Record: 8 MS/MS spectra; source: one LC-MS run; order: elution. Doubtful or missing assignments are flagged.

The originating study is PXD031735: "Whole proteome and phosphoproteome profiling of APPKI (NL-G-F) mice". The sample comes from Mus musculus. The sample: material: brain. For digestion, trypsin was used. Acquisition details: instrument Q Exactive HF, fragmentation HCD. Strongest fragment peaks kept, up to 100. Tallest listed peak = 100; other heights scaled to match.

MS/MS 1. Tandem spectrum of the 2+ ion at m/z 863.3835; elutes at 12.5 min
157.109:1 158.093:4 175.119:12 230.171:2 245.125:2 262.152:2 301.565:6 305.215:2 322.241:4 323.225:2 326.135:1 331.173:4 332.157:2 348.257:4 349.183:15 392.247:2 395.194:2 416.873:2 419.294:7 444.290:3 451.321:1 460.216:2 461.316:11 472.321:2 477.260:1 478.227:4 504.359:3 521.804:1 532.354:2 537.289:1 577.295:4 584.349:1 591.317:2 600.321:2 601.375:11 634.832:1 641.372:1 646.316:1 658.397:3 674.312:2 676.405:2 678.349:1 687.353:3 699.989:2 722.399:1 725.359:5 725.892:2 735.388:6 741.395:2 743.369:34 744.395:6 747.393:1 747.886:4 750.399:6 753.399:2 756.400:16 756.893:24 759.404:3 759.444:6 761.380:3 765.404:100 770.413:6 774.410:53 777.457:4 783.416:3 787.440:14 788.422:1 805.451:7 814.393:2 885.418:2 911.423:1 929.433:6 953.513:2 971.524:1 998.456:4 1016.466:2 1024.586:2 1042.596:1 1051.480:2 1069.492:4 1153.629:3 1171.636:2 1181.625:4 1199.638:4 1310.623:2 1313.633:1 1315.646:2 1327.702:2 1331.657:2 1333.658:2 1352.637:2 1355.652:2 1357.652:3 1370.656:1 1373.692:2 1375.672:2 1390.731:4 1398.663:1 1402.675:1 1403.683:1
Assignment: (tmtpro)-RAS(ph)GEPS(ph)VESSR
Probability: 90%
Runners-up: (tmtpro)-RAS(ph)GEPSVES(ph)SR (5%)
The fragments leave the site open.
Elemental formula: C57[13C]7H111N19[15N]2O30P2
Cleavages seen: 8 of 11
Explained peaks, assuming the first: 157.11 [y1-H2O]; 158.09 [y1-NH3]; 175.12 [y1]; 245.13 [y2-NH3]; 262.15 [y2]; 305.22 [whole tag]; 331.17 [y3-H2O]; 332.16 [y3-NH3]; 349.18 [y3]; 460.22 [y4-H2O]; 461.32 [b1]; 478.23 [y4]; 504.36 [a2]; 532.35 [b2]; 577.30 [y5]; 601.38 [b3-H3PO4]; 646.32 [y6-H3PO4]; 658.40 [b4-H3PO4]; 743.37 [y7-H3PO4]; 787.44 [b5-H3PO4]; 814.39 [parent-H3PO4^2]; 885.42 [b5]; 929.43 [y9-H3PO4]

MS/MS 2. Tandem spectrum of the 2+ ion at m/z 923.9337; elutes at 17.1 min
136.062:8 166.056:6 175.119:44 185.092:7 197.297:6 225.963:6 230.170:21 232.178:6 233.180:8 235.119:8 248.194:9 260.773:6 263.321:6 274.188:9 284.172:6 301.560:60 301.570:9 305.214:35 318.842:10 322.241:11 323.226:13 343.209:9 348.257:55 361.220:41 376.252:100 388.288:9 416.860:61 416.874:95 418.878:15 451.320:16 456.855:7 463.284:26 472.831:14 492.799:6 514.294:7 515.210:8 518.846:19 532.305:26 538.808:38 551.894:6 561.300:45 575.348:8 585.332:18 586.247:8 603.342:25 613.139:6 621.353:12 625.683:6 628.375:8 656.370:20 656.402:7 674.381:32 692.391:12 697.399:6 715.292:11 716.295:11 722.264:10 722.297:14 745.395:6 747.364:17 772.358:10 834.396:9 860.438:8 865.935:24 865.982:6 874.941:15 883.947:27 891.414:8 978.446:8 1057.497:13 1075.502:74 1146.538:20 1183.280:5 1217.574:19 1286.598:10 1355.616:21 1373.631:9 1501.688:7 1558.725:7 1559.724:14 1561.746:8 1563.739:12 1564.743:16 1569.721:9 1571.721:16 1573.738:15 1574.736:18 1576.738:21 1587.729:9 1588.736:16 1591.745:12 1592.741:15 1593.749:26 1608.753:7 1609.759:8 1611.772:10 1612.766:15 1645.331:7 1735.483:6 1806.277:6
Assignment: (tmtpro)-ASS(ph)AAPSGSGEAESVR
Probability: 99%
Elemental formula: C65[13C]7H121N20[15N]2O32P
Cleavages seen: 13 of 15
Explained peaks: 175.12 [y1]; 274.19 [y2]; 305.21 [whole tag]; 343.21 [y3-H2O]; 348.26 [a1]; 361.22 [y3]; 376.25 [b1]; 463.28 [b2]; 515.21 [int. PSGSGE]; 532.31 [b3-H3PO4]; 561.30 [y5]; 603.34 [b4-H3PO4]; 674.38 [b5-H3PO4]; 747.36 [y7]; 772.36 [b5]; 834.40 [y8]; 874.94 [parent-H3PO4^2]; 891.41 [y9]; 978.45 [y10]; 1057.50 [y11-H2O]; 1075.50 [y11]; 1146.54 [y12]; 1217.57 [y13]; 1286.60 [y14-H3PO4]; 1373.63 [y15-H3PO4]

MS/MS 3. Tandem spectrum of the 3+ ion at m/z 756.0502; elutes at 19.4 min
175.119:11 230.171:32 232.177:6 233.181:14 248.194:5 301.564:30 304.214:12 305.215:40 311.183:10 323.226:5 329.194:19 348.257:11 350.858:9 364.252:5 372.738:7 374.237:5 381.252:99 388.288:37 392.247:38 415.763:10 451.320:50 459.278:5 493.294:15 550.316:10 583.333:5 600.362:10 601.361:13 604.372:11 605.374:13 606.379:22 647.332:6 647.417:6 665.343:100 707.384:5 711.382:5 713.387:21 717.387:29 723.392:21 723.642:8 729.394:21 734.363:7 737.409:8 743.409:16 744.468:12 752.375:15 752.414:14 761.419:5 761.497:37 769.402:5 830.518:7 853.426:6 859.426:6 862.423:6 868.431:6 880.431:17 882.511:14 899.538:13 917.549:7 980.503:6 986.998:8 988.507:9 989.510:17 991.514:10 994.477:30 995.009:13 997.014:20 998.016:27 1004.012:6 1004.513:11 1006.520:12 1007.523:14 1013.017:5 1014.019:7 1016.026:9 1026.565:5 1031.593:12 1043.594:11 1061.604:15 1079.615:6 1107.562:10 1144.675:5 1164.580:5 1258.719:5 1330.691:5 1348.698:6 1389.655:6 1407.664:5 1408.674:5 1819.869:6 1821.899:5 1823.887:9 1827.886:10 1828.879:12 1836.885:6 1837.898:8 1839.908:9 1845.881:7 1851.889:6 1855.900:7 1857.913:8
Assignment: (tmtpro)-STGDSQNLGSSS(ph)PGRK(tmtpro)
Probability: 99%
Elemental formula: C77[13C]14H155N24[15N]4O36P
Cleavages seen: 12 of 15
Explained peaks: 304.21 [y2^2]; 305.22 [whole tag]; 311.18 [int. PGR]; 364.25 [a1]; 372.74 [y4-NH3^2]; 381.25 [y4^2]; 392.25 [b1]; 415.76 [y5-H3PO4^2]; 451.32 [y1]; 459.28 [y6-H3PO4^2]; 493.29 [b2]; 550.32 [b3]; 647.33 [b4-H2O]; 647.42 [y3-NH3]; 665.34 [b4]; 723.39 [parent-H3PO4^3]; 734.36 [b5-H2O]; 744.47 [y4-NH3]; 752.38 [b5]; 752.41 [y12-H3PO4^2]; 761.50 [y4]; 830.52 [y5-H3PO4]; 859.43 [b15-H3PO4^2]; 862.42 [b6-H2O]; 880.43 [b6]; 917.55 [y6-H3PO4]; 994.48 [b7]; 1061.60 [y8-H3PO4]; 1107.56 [b8]; 1164.58 [b9]; 1407.66 [b12-H3PO4]; 1408.67 [b12-H3PO4+i]

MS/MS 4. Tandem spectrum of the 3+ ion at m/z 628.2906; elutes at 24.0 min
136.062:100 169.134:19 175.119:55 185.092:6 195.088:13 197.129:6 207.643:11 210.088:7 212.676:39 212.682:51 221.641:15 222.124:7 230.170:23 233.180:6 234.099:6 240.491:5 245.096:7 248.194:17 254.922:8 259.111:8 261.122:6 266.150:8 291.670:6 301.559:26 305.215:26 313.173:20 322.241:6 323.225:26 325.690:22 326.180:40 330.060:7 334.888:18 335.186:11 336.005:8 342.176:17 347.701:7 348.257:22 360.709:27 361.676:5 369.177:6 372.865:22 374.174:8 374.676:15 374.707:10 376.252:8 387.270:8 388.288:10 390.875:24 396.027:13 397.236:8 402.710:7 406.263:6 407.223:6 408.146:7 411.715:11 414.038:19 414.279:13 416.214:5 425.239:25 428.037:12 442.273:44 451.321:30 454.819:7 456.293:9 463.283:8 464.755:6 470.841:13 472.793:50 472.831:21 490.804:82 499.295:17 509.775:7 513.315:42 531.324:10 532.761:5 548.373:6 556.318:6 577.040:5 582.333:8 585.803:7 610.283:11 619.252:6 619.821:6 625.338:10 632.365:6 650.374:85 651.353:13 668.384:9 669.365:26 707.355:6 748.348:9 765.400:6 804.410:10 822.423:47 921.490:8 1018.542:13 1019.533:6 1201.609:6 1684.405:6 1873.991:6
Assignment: (tmtpro)-HGT(ph)SPVGDHGS(ph)LVR
Probability: 60%
Runners-up: (tmtpro)-HGTS(ph)PVGDHGS(ph)LVR (40%)
The fragments leave the site open.
Explained peaks, assuming the first: 175.12 [y1]; 221.64 [b1^2]; 291.67 [b3-H3PO4^2]; 305.22 [whole tag]; 325.69 [y6-H3PO4^2]; 335.19 [b4-H3PO4^2]; 369.18 [int. PVGD]; 374.68 [y6^2]; 387.27 [y3]; 411.72 [y8-H3PO4^2]; 414.28 [a1]; 442.27 [b1]; 456.29 [y4-H3PO4]; 499.30 [b2]; 509.78 [y10-H3PO4^2]; 513.32 [y5-H3PO4]; 582.33 [b3-H3PO4]; 650.37 [y6-H3PO4]; 669.37 [b4-H3PO4]; 748.35 [y6]; 765.40 [y7-H3PO4]; 822.42 [y8-H3PO4]; 921.49 [y9-H3PO4]; 1018.54 [y10-H3PO4]

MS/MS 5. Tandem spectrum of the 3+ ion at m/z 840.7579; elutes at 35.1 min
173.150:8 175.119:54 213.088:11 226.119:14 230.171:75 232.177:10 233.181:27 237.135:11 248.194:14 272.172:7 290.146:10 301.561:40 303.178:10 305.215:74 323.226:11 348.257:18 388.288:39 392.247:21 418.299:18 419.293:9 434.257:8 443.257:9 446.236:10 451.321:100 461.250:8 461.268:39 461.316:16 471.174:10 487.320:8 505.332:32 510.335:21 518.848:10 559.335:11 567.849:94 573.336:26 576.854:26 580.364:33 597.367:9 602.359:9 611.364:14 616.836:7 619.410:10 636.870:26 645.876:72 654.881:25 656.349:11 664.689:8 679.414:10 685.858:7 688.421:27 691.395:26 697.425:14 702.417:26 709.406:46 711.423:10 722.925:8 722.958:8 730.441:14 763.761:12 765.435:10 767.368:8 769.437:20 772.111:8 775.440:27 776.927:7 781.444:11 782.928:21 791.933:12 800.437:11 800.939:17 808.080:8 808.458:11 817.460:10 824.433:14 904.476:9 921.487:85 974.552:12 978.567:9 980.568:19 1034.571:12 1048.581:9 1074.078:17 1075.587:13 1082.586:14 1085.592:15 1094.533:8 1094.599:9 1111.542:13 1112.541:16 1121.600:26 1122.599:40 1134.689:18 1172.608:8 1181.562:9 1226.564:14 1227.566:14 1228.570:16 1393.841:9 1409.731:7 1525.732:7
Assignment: (tmtpro)-RK(tmtpro)GS(ph)DSS(ph)IPDEEK(tmtpro)
Probability: 80%
Runners-up: (tmtpro)-RK(tmtpro)GS(ph)DS(ph)SIPDEEK(tmtpro) (20%)
The fragments leave the site open.
Explained peaks, assuming the first: 305.22 [whole tag]; 451.32 [y1]; 461.25 [y5^2]; 461.32 [b1]; 471.17 [int. PDEE]; 510.34 [b4-H3PO4^2]; 567.85 [b5-H3PO4^2]; 580.36 [y2]; 611.36 [b6-H3PO4^2]; 616.84 [b5^2]; 691.40 [y3-H2O]; 709.41 [y3]; 824.43 [y4]; 921.49 [y5]; 1034.57 [y6]; 1134.69 [b5-H3PO4]

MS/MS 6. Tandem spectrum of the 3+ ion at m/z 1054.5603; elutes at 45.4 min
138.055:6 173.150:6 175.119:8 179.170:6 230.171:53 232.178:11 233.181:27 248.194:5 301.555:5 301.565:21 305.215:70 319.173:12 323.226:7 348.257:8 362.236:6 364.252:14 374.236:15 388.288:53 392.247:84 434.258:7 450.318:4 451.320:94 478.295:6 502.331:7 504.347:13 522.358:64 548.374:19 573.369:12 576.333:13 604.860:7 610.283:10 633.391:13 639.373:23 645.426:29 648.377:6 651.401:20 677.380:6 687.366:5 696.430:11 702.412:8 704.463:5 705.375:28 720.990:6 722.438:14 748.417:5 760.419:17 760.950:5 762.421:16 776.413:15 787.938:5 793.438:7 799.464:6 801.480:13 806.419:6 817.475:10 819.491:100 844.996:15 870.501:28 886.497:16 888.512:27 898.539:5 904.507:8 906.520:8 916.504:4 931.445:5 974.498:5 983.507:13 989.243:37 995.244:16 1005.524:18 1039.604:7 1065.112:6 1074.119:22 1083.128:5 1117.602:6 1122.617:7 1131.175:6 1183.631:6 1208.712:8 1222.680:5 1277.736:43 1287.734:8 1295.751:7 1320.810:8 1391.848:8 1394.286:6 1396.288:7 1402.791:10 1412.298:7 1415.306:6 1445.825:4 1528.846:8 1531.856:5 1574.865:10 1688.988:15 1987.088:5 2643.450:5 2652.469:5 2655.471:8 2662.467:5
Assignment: (tmtpro)-SPSEAK(tmtpro)S(ph)PAEAK(tmtpro)S(ph)PAEAK(tmtpro)
Probability: 99%
Elemental formula: C107[13C]28H227N25[15N]8O47P2
Cleavages seen: 10 of 17
Explained peaks: 305.22 [whole tag]; 364.25 [a1]; 392.25 [b1]; 451.32 [y1]; 504.35 [y2-H2O]; 522.36 [y2]; 576.33 [b3]; 604.86 [b6^2]; 633.39 [y3-H2O]; 639.37 [b7-H3PO4^2]; 651.40 [y3]; 677.38 [a4]; 687.37 [b4-H2O]; 696.43 [y8-H3PO4^2]; 705.38 [b4]; 722.44 [y4]; 748.42 [a5]; 760.95 [y9-H3PO4^2]; 776.41 [b5]; 787.94 [b10-H3PO4^2]; 801.48 [y5-H2O]; 817.48 [int. PSEAK(tmtpro)]; 819.49 [y5]; 845.00 [y11-H3PO4^2]; 888.51 [y6-H3PO4]; 1039.60 [b12-H3PO4^2]; 1208.71 [b6]; 1277.74 [b7-H3PO4]; 1320.81 [y7-H3PO4]; 1391.85 [y8-H3PO4]; 1445.83 [b9-H3PO4]; 1574.87 [b10-H3PO4]; 1688.99 [y11-H3PO4]

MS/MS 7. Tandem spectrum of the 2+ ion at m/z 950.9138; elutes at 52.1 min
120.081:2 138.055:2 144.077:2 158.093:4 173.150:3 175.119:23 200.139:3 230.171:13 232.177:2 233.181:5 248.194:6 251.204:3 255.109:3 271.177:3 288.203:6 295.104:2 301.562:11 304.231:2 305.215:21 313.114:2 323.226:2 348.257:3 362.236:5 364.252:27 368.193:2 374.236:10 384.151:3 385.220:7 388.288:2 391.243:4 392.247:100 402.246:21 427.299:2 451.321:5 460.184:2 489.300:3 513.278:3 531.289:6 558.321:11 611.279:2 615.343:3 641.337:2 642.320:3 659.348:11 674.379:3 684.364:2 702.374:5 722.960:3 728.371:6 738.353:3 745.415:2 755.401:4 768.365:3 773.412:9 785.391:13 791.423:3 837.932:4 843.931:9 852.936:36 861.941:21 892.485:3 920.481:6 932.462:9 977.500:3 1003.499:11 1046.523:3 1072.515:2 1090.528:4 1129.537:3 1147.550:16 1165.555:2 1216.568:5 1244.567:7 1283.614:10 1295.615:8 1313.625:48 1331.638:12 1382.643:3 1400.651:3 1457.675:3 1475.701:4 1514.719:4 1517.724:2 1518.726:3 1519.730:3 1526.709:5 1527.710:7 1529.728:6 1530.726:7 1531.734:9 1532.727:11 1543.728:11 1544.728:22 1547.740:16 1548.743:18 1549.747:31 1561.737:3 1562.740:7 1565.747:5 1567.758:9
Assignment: (tmtpro)-SPS(ph)GSAFGS(ph)QENLR
Probability: 85%
Runners-up: (tmtpro)-S(ph)PSGSAFGS(ph)QENLR (15%)
The fragments leave the site open.
Elemental formula: C67[13C]7H120N20[15N]2O32P2
Cleavages seen: 7 of 13
Explained peaks, assuming the first: 120.08 [immonium F]; 158.09 [y1-NH3]; 175.12 [y1]; 271.18 [y2-NH3]; 288.20 [y2]; 305.22 [whole tag]; 364.25 [a1]; 385.22 [y3-NH3]; 392.25 [b1]; 402.25 [y3]; 489.30 [b2]; 513.28 [y4-H2O]; 531.29 [y4]; 558.32 [b3-H3PO4]; 615.34 [b4-H3PO4]; 641.34 [y5-H2O]; 642.32 [y5-NH3]; 659.35 [y5]; 702.37 [b5-H3PO4]; 728.37 [y6-H3PO4]; 773.41 [b6-H3PO4]; 785.39 [y7-H3PO4]; 920.48 [b7-H3PO4]; 932.46 [y8-H3PO4]; 977.50 [b8-H3PO4]; 1003.50 [y9-H3PO4]; 1090.53 [y10-H3PO4]; 1147.55 [y11-H3PO4]

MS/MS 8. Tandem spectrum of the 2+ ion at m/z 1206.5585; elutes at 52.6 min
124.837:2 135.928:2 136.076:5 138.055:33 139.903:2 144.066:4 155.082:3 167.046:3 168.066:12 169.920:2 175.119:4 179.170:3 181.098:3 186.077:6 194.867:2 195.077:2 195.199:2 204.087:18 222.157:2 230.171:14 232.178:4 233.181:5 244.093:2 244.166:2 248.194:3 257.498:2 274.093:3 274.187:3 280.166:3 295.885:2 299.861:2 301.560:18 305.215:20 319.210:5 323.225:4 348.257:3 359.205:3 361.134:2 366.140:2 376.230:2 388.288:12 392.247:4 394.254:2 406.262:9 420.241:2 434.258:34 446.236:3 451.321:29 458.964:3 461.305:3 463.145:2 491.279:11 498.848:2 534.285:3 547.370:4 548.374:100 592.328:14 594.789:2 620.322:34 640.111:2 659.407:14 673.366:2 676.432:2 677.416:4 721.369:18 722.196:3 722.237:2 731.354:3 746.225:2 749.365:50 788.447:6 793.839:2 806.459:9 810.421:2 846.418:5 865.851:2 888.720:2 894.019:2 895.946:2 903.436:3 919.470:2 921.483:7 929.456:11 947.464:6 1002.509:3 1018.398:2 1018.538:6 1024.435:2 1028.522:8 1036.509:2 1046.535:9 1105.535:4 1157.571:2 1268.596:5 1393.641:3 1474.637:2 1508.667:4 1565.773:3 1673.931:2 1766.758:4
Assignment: (tmtpro)-EGEEPTVYS(ph)DDEEPK(tmtpro)
Probability: 99%
Elemental formula: C88[13C]14H157N18[15N]4O42P
Cleavages seen: 13 of 14
Explained peaks: 136.08 [immonium Y]; 305.22 [whole tag]; 406.26 [a1]; 434.26 [b1]; 451.32 [y1]; 491.28 [b2]; 548.37 [y2]; 592.33 [a3]; 620.32 [b3]; 659.41 [y3-H2O]; 677.42 [y3]; 721.37 [a4]; 731.35 [b4-H2O]; 749.37 [b4]; 788.45 [y4-H2O]; 806.46 [y4]; 846.42 [b5]; 919.47 [a6]; 921.48 [y5]; 929.46 [b6-H2O]; 947.46 [b6]; 1018.54 [a7]; 1028.52 [b7-H2O]; 1036.51 [y6]; 1046.54 [b7]; 1105.54 [y7-H3PO4]; 1157.57 [parent-H3PO4^2]; 1268.60 [y8-H3PO4]; 1393.64 [b10-H3PO4]; 1508.67 [b11-H3PO4]; 1565.77 [y11-H3PO4]; 1766.76 [b13-H3PO4]